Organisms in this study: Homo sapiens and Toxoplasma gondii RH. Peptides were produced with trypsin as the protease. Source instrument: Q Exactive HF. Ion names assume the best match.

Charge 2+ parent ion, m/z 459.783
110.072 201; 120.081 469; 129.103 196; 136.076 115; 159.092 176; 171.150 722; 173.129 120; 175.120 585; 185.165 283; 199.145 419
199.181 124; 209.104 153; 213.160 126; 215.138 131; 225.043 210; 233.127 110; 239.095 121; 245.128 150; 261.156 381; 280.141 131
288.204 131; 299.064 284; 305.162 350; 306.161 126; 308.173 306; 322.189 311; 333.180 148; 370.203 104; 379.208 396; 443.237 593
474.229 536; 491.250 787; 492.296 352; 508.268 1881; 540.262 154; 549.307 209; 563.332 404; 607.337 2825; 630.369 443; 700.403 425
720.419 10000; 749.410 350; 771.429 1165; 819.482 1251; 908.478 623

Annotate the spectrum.
120.081 (immonium F), 159.092 (immonium W), 171.150 (a2), 175.120 (y1), 185.165 (int VL-CO), 199.145 (b2), 213.160 (int VL), 305.162 (y2-NH3), 322.189 (y2), 508.268 (y3), 607.337 (y4), 720.419 (y5), 819.482 (y6)

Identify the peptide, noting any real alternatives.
{"VVLVWFR": 0.99}

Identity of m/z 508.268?
What appears at m/z 508.268 is y3, namely the last 3 residues (WFR), charge 1+.

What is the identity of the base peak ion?
At m/z 720.419 the ion is y5, which denotes the last 5 residues (LVWFR), charge 1+.